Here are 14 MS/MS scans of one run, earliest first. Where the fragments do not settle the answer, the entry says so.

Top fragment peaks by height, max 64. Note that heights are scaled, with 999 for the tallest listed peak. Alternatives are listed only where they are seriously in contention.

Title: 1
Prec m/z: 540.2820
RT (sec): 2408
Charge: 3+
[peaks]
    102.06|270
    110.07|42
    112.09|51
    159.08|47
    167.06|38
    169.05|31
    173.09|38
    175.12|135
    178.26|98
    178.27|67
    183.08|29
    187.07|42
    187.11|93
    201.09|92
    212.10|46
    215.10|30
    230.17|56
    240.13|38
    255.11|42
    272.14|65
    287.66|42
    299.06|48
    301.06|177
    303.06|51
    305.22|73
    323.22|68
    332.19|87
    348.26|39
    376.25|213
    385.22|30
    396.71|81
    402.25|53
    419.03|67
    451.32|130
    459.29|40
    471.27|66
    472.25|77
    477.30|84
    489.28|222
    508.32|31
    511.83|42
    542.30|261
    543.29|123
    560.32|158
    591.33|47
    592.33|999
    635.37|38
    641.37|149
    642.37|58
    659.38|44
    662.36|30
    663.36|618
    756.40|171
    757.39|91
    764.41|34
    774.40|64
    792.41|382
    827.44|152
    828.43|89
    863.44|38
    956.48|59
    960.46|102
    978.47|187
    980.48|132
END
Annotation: no assignments
Best match: unidentified
Precursor neutral mass: 1617.824 Da

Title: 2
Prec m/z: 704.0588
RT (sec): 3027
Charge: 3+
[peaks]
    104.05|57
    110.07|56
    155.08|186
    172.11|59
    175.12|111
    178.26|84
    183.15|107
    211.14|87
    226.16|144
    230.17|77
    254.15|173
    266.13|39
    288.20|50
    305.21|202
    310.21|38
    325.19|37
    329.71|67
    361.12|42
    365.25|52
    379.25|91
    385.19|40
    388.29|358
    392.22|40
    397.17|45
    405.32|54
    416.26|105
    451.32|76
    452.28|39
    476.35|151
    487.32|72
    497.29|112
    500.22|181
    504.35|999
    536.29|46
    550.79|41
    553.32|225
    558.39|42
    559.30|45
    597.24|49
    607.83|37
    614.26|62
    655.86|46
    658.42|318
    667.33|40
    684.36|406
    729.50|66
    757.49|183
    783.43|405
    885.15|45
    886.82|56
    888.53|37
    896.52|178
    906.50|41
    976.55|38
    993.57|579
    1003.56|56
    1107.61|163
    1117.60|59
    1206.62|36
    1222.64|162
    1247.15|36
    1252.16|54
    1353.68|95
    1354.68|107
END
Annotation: b2 504.35, y8 993.57, y5 684.36, y6 783.43, b4 658.42, y4 553.32, intact tag 305.21, internal-PG 155.08, b5 757.49, internal-PGVMD 500.22, y7 896.52, internal-PGV 254.15, y9 1107.61, y10 1222.64, a2 476.35, y8^2 497.29, y1 175.12, y11 iso1 1354.68, internal-PL-CO 183.15, y3 416.26, y11 1353.68, b5^2 379.25, internal-PL 211.14, b2-NH3 487.32, b4^2 329.71, a5 729.50, internal-PGVMDN 614.26, b8 1117.60, immonium M 104.05, b7 1003.56, immonium H 110.07, a1 405.32, y2 288.20, b10-NH3^2 655.86, y4-NH3 536.29, internal-MHQ 397.17, b8^2 559.30, internal-MDN 361.12, b8-NH3^2 550.79, y6^2 392.22, internal-PGVM 385.19, y5-NH3 667.33, internal-HQ 266.13, internal-PLV 310.21, y8-NH3 976.55, b9^2 607.83, b6 888.53, internal-NPL 325.19
Best match: K(+304.21)APGVMDNPLVMHQLR
Estimated confidence: 85%
Runners-up: (+304.21)-KAPGVMDNPLVMHQLR (10%)
The doubt is over which residue is modified.
Precursor neutral mass: 2109.155 Da

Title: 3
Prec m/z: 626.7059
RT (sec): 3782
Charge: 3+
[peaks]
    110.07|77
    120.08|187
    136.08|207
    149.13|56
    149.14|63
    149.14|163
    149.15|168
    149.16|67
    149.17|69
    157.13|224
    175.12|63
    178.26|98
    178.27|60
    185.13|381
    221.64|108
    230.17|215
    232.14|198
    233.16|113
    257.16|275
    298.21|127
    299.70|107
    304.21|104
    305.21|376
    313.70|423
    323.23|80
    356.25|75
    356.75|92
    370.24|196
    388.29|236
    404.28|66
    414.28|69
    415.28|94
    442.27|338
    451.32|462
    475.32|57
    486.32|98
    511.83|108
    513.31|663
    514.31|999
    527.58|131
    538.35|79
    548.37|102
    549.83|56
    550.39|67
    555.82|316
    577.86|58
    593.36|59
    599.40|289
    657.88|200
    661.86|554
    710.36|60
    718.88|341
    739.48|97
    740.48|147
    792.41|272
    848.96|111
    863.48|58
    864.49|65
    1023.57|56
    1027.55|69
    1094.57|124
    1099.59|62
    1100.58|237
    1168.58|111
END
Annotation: b2 513.31, y1 451.32, b3^2 313.70, intact tag 305.21, b1 442.27, b2^2 257.16, immonium Y 136.08, b4^2 370.24, internal-ALI 298.21, b1^2 221.64, b4 739.48, y2 538.35, immonium H 110.07, a1 414.28, y5 863.48
Best match: (+304.21)-HALIIYD(-18.01)DLSK(+304.21)
Estimated confidence: 45%
Runners-up: (+304.21)-HALIIYDD(-18.01)LSK(+304.21) (45%)
The doubt is over which residue is modified.
Precursor neutral mass: 1877.096 Da

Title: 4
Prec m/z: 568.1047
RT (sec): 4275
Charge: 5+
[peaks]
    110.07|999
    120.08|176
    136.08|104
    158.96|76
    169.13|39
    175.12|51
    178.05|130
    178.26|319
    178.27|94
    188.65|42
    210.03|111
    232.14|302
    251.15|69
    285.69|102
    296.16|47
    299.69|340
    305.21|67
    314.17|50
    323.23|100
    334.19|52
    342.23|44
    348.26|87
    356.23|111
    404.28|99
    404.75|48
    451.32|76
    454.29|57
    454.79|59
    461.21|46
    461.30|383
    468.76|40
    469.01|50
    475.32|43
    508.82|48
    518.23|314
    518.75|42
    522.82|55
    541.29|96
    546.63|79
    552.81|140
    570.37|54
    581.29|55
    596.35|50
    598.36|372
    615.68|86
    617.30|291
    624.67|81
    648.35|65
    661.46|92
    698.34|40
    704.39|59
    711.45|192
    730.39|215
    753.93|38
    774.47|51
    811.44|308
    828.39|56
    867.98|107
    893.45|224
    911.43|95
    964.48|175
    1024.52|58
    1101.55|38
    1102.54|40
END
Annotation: immonium H 110.07, b2 461.30, b3 598.36, b3^2 299.69, y5 518.23, b12^2 811.44, y2 232.14, y6 617.30, y8 893.45, y7 730.39, b4 711.45, immonium F 120.08, y9 964.48, b4^2 356.23, b13^2 867.98, immonium Y 136.08, b1 404.28, b12^3 541.29, b14^3 624.67, internal-HI 251.15, intact tag 305.21, b15^3 648.35, b10^2 704.39, b6^2 iso1 454.79, b6^2 454.29, b7^2 522.82, a3 570.37, internal-PVH 334.19, y1 175.12, b8^2 596.35, b5^2 404.75, y4 461.21, y10 iso1 1102.54, y10 1101.55, b11^2 753.93
Best match: (+304.21)-VGHIPVHFTDVDLHAYIVGNDGR via the M+1 peak
Estimated confidence: 99%
Precursor neutral mass: 2835.487 Da (M+1 peak)

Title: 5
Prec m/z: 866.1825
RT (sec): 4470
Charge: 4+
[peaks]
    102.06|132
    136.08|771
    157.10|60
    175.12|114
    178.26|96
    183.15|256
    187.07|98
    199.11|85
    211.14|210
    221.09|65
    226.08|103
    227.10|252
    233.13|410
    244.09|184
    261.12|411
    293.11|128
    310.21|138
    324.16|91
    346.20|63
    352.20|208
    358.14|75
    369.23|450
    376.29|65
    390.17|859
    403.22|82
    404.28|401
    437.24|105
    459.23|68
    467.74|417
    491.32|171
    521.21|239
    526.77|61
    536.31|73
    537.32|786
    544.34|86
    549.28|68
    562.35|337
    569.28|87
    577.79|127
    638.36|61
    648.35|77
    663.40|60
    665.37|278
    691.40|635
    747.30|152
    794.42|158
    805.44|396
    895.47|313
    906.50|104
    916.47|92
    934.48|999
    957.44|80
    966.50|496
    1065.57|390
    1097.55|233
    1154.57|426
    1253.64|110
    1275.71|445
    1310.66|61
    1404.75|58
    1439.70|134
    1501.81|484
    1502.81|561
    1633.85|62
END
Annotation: b6 934.48, internal-EPY 390.17, y5 537.32, immonium Y 136.08, b4 691.40, y14 iso1 1502.81, y9 966.50, y14 1501.81, y3 369.23, y12 1275.71, b8 1154.57, internal-PY 261.12, internal-PY-CO 233.13, b1 404.28, b5 805.44, y10 1065.57, b3 562.35, y8 895.47, y6 665.37, internal-PI-CO 183.15, internal-EP 227.10, internal-PYEM 521.21, b7 1097.55, internal-PI 211.14, y3-NH3 352.20, internal-EN 244.09, b2 491.32, y7 794.42, internal-PYEMPE 747.30, internal-PIV 310.21, b11 1439.70, immonium E 102.06, internal-EY 293.11, y1 175.12, b9 1253.64, internal-PEPI 437.24, internal-EN-H2O 226.08, internal-GE 187.07, b6-H2O 916.47, internal-PEP 324.16, b3-H2O 544.34, internal-EP-CO 199.11, y6-NH3 648.35, internal-EMP 358.14, internal-PEPIV 536.31, internal-YG 221.09, a1 376.29, y12^2 638.36, b10 1310.66, internal-GV 157.10, a4 663.40, y13 1404.75
Best match: (+304.21)-VSAENEYGVGEPYEMPEPIVATEQPAPPR via the M+1 peak
Estimated confidence: 99%
Precursor neutral mass: 3460.701 Da (M+1 peak)

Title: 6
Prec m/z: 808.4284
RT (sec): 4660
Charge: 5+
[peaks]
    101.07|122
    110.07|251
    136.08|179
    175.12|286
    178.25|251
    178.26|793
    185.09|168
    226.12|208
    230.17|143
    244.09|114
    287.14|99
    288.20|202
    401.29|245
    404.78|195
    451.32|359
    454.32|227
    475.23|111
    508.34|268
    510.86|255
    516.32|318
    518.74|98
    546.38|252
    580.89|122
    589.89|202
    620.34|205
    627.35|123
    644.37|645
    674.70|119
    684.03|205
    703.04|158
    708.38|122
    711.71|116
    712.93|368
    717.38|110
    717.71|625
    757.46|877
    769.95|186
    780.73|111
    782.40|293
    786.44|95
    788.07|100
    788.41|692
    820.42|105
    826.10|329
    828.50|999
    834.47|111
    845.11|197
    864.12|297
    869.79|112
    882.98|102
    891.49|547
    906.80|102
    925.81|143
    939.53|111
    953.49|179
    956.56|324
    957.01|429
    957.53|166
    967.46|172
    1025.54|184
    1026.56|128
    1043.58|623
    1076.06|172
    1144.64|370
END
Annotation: y7 828.50, y6 757.46, y5 644.37, b14^3 717.71, y9 1043.58, b11^2 891.49, b12^2 957.01, y10 1144.64, b8^2 712.93, y8 956.56, y4 516.32, y1 175.12, b4^2 510.86, b5^2 546.38, immonium H 110.07, y3 401.29, b3^2 454.32, b13^3 684.03, y2 288.20, b6^2 589.89, b2^2 404.78, b9^2 769.95, b13^2 1025.54, b14^2 1076.06, y9-NH3 1026.56, y5-NH3 627.35, b6-H2O^2 580.89, immonium Q 101.07, internal-NE 244.09, b10^2 834.47, y8-NH3 939.53, b11-NH3^2 882.98, internal-QGT 287.14
Best match: (+304.21)-K(+304.21)AVLASMDNENMHTP(+15.99)DIGGQGTTSQAIQDIIR via the M+2 peak
Estimated confidence: 85%
Precursor neutral mass: 4037.106 Da (M+2 peak)

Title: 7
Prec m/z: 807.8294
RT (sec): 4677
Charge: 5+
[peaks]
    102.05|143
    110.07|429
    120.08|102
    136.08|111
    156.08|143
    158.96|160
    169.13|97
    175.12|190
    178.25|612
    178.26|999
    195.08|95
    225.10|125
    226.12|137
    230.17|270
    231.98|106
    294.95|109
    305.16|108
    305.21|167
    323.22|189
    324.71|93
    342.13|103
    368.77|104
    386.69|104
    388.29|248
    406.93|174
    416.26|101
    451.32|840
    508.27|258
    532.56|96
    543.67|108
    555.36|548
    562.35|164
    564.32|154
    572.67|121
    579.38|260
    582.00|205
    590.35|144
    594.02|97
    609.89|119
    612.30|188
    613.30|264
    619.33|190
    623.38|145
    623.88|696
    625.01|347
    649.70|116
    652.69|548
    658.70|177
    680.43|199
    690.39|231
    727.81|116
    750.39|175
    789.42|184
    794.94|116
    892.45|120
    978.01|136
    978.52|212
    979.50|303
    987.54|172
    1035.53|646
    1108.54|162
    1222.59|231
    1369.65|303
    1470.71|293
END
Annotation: b5^2 623.88, b4^2 555.36, immonium H 110.07, b11^3 625.01, y7 979.50, y10 1369.65, y11 1470.71, y3 508.27, y9 1222.59, b10^3 582.00, y1 175.12, b12^3 658.70, y5 750.39, b12^2 987.54, intact tag 305.21, y8 1108.54, b2 564.32, immonium E 102.05, y2-NH3 305.16, immonium F 120.08, b5^3 416.26
Best match: (+304.21)-C(+57.02)VIK(+304.21)HPNGTQETILLN(+0.98)HTFNETQIEWFR
Estimated confidence: 40%
Runners-up: (+304.21)-C(+57.02)VIK(+304.21)HPNGTQETILLNHTFNETQIEWFR via the M+1 peak (30%); (+304.21)-C(+57.02)VIK(+304.21)HPN(+0.98)GTQETILLNHTFNETQIEWFR (20%)
Either deamidation, or the instrument picked a heavier isotope.
Precursor neutral mass: 4034.111 Da

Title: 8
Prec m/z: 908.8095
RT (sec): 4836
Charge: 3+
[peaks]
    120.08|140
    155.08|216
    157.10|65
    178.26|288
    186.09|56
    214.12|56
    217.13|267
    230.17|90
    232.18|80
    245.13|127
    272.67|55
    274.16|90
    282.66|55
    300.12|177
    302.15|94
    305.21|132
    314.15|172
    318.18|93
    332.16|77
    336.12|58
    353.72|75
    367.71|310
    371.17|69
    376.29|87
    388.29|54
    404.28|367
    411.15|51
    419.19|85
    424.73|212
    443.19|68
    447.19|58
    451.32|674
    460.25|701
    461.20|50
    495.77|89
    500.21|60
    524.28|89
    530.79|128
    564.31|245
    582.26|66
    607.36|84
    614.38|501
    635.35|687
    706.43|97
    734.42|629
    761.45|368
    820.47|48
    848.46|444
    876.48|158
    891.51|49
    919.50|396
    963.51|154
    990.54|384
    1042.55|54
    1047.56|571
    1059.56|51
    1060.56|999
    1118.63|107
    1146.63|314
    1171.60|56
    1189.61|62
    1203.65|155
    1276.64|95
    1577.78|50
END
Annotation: y6 1060.56, b3 635.35, y1 451.32, b4 734.42, b8 1047.56, y2 614.38, b5 848.46, b6 919.50, b7 990.54, y3 761.45, b1 404.28, b9 1146.63, internal-PF-CO 217.13, b2 564.31, internal-GP 155.08, internal-PSD 300.12, internal-PFS-H2O 314.15, y4 876.48, b10 1203.65, y5 963.51, immonium F 120.08, intact tag 305.21, y6^2 530.79, internal-PF 245.13, a9 1118.63, a4 706.43, y8 1276.64, internal-GPF 302.15, a1 376.29, a3 607.36, internal-PFS 332.16, internal-GV 157.10, y7 1189.61, internal-PSDF 447.19, internal-NA 186.09, internal-VN 214.12, y7-H2O 1171.60, y6-H2O 1042.55, internal-PFSE 461.20, y11 1577.78, a6 891.51, a5 820.47
Best match: (+304.21)-VC(+57.02)AVNAAGVGPFSEPSDFYK(+304.21) via the M+1 peak
Estimated confidence: 99%
Precursor neutral mass: 2723.407 Da (M+1 peak)

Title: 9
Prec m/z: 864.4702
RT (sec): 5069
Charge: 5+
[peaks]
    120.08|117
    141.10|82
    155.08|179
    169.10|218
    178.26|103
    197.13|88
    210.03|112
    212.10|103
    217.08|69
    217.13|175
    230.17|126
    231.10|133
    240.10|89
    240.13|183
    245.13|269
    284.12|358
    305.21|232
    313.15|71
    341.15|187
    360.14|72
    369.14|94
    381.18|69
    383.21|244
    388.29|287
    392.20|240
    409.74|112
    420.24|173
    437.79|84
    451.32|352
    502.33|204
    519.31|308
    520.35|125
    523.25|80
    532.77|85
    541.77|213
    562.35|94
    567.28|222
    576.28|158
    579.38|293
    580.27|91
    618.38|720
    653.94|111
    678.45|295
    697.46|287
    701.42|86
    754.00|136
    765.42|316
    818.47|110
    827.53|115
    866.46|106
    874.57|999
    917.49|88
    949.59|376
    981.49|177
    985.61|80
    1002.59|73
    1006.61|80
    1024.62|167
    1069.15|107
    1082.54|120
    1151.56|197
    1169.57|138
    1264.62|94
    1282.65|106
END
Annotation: y5 874.57, b3 618.38, y11^2 949.59, internal-PGE 284.12, y1 451.32, b4 765.42, b2 519.31, y3 678.45, y2 579.38, y7^2 697.46, internal-PF 245.13, internal-PFF 392.20, intact tag 305.21, internal-PA 169.10, b8-H2O 1151.56, internal-GPGE 341.15, internal-PAA 240.13, internal-GP 155.08, b6 981.49, internal-PF-CO 217.13, b1 420.24, internal-PFFISK(+304.21) 1024.62, b8 1169.57, y8^2 754.00, internal-TE 231.10, b7 1082.54, immonium F 120.08, y9^2 827.53, y6^2 653.94, y14^2 1069.15, b5 866.46, b9 1282.65, internal-GPG 212.10, y2-NH3 562.35, b6-CH4SO 917.49, internal-PV 197.13, b4-CH4SO 701.42, y5^2 437.79, internal-PA-CO 141.10, internal-PGEPAA 523.25, internal-TEE 360.14, internal-TD 217.08, internal-PGEP 381.18
Best match: (+304.21)-DVVM(+15.99)TDTSITEEQAGPGEPAAPFFISK(+304.21)PVVQK(+304.21) via the M+1 peak
Estimated confidence: 95%
Precursor neutral mass: 4317.315 Da (M+1 peak)

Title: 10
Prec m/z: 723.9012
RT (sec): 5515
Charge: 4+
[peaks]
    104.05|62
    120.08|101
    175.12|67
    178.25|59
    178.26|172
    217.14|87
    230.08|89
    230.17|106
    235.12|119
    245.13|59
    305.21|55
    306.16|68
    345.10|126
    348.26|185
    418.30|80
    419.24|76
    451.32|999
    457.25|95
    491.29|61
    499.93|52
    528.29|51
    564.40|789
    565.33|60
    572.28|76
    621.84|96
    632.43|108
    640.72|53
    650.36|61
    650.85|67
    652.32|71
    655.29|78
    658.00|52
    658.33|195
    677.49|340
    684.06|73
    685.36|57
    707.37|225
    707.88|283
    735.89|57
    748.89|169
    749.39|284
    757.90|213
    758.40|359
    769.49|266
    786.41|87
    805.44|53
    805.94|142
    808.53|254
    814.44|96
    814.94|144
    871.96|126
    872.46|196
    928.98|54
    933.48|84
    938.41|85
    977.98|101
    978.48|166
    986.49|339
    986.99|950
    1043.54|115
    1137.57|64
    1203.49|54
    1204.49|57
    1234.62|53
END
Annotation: y1 451.32, y2 564.40, b11^2 iso1 758.40, y3 677.49, b15^2 986.49, b11-NH3^2 749.39, b10^2 iso1 707.88, b4 769.49, y4 808.53, b10^2 707.37, b11^2 757.90, b13^2 iso1 872.46, b11-H2O^2 748.89, b15-NH3^2 iso1 978.48, b12^2 iso1 814.94, internal-DND 345.10, b13^2 871.96, internal-HP 235.12, b3 632.43, b15-NH3^2 977.98, immonium F 120.08, b8^2 621.84, b12^2 814.44, internal-DN 230.08, internal-IM-CO 217.14, b1 418.30, b9^2 iso1 650.85, immonium M 104.05, b6^2 491.29, b9^2 650.36, internal-IM 245.13, intact tag 305.21, b14^2 928.98, b12-H2O^2 805.44
Best match: (+304.21)-IITHPN(+0.98)FNGNTLDNDIMLIK(+304.21)
Estimated confidence: 55%
Runners-up: (+304.21)-IITHPNFN(+0.98)GNTLDNDIMLIK(+304.21) (40%)
The doubt is over which residue is modified.
Precursor neutral mass: 2891.576 Da

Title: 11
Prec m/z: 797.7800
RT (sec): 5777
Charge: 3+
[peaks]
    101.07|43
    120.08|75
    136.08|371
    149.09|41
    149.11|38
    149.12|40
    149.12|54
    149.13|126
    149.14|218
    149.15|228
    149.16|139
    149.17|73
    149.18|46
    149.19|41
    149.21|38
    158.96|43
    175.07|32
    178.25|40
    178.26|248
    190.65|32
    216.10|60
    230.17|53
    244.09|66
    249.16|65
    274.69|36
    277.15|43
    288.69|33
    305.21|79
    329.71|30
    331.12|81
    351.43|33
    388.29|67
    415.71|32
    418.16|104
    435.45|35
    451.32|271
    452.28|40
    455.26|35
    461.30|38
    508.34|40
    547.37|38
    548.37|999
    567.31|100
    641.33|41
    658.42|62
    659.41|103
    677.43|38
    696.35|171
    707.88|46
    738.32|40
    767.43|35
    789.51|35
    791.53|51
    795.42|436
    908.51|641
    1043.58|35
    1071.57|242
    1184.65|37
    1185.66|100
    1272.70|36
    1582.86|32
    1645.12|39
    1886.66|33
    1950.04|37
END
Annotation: y2 548.37, b5 908.51, b4 795.42, immonium Y 136.08, y1 451.32, b6 1071.57, b3 696.35, internal-SSQD 418.16, y3-NH3 659.41, b2 567.31, b7 iso1 1185.66, internal-SQD 331.12, intact tag 305.21, immonium F 120.08, internal-QD 244.09, internal-LY-CO 249.16, y3-H2O 658.42, internal-SQ 216.10, immonium Q 101.07, internal-LY 277.15, b1 452.28, b7 1184.65, y2^2 274.69, a4 767.43, y4 789.51, a6 1043.58, internal-SS 175.07
Best match: (+304.21)-FDEVLYLSSQDLQPK(+304.21) via the M+1 peak
Estimated confidence: 99%
Precursor neutral mass: 2390.318 Da (M+1 peak)

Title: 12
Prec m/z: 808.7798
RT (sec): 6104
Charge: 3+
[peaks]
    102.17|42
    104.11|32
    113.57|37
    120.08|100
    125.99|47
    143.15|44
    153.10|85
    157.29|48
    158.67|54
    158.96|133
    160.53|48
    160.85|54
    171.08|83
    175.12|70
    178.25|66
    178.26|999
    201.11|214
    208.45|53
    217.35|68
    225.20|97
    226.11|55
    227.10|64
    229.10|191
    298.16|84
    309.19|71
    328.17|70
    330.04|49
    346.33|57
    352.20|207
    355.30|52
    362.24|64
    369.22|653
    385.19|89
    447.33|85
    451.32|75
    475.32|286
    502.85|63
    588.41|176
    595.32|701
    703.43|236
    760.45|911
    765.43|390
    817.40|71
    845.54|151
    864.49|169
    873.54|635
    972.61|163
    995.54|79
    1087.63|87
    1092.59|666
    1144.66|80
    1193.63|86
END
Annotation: b5 760.45, y5 595.32, y10 1092.59, y3 369.22, b6 873.54, y7 765.43, b2 475.32, b4 703.43, internal-PM-CO 201.11, y3-NH3 352.20, internal-PM 229.10, b3 588.41, y8 864.49, b7 972.61, a6 845.54, internal-PMVG 385.19, b8 1087.63, y11 1193.63, a2 447.33, y5^2 298.16, b9 1144.66, y9 995.54, y1 175.12, internal-PMV 328.17, internal-PE 227.10, b1 362.24
Best match: (+304.21)-GLLDGLVN(+0.98)GSTPMVGIPEPPR
Estimated confidence: 90%
Precursor neutral mass: 2423.318 Da

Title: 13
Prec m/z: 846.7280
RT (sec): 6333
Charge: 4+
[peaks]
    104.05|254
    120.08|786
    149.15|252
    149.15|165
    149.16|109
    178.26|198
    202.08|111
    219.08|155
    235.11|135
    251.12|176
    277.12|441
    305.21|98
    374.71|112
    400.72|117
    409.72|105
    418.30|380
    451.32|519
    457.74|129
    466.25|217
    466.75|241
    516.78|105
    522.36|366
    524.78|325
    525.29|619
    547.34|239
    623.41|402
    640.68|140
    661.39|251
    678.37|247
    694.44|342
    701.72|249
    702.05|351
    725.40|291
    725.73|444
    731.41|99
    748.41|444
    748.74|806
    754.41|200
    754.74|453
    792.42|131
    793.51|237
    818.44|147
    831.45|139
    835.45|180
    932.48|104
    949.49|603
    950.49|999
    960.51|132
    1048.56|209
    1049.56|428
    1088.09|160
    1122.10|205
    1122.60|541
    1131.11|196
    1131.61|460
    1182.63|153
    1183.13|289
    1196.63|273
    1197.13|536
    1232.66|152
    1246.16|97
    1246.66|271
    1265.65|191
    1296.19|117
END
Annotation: b17-H2O^2 1122.60, b18^2 1197.13, y1 451.32, b17^2 1131.61, b17^3 754.74, b16^3 725.73, y3 623.41, y2 522.36, b15^3 702.05, y4 694.44, b19^2 1246.66, immonium M 104.05, b14^3 678.37, y5 793.51, b16^2 1088.09, b13^3 640.68, b19^3 831.45, b13^2 960.51, b20^2 1296.19, intact tag 305.21
Best match: (+304.21)-RITQETIRQ(+0.98)ETEEIAASMVVVATAK(+304.21)
Estimated confidence: 45%
Runners-up: (+304.21)-RITQ(+0.98)ETIRQETEEIAASMVVVATAK(+304.21) (40%)
Precursor neutral mass: 3382.883 Da

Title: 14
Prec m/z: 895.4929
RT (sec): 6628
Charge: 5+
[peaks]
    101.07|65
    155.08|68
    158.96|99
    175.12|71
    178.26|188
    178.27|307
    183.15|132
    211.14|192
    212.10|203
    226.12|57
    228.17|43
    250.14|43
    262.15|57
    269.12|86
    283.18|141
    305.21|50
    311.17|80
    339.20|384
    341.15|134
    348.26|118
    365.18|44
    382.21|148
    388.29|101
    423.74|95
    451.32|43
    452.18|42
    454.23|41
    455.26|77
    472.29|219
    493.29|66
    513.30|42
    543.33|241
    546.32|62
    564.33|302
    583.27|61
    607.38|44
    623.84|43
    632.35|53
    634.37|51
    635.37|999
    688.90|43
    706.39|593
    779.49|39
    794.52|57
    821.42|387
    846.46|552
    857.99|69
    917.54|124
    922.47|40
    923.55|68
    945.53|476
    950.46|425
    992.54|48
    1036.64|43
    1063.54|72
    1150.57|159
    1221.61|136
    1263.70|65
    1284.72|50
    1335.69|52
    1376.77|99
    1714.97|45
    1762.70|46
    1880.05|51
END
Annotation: b4 635.37, y6 706.39, b7 846.46, b8 945.53, y8 950.46, y7 821.42, internal-PLQ 339.20, b3 564.33, y5 543.33, y4 472.29, internal-PN 212.10, internal-PL 211.14, y10 1150.57, internal-LPNG 382.21, y11 1221.61, internal-PQD 341.15, internal-PL-CO 183.15, a8 917.54, internal-PNG 269.12, internal-PGGV 311.17, y4-NH3 455.26, y9 1063.54, y1 175.12, internal-PG 155.08, b2 493.29, immonium Q 101.07, b3-H2O 546.32, y2 262.15, internal-QP 226.12, internal-FTK(+304.21)L 794.52, intact tag 305.21, a4 607.38, internal-PQDL 454.23
Best match: (+304.21)-TSAAPGGVPLQPQDLEFTK(+304.21)LPNGLVIASLEN(+0.98)YAPLSR
Estimated confidence: 90%
Precursor neutral mass: 4472.428 Da

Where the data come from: The specimen is from Mus musculus. The study asks how mutant CHCHD10 drives metabolic rewiring and the mitochondrial integrated stress response in the heart before bioenergetic failure. Heart tissue from CHCHD10 knock-in mutant mice and wild-type controls was profiled by proteomics. Proteins were subjected to digestion with trypsin. Acquired on Orbitrap Fusion Lumos with HCD.